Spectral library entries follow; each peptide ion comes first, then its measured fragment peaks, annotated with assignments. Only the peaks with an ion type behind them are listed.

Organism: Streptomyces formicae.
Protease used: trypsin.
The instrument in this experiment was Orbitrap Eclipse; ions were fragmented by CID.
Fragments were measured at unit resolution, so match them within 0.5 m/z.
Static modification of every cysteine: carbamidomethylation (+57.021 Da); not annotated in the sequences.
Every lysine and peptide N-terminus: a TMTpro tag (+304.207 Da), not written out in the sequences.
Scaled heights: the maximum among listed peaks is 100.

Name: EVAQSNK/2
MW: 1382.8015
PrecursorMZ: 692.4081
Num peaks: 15
434.29 72 b1
451.30 27 y1
533.34 49 b2
565.36 22 y2
604.34 59 b3
635.30 13 y3-NH3
652.41 64 y3
683.88 100 precursor-H2O(2+)
732.48 38 b4
780.50 40 y4
819.51 11 b5
851.48 73 y5
933.55 24 b6
950.57 63 y6
951.56 17 y6 iso1
Confidence: confident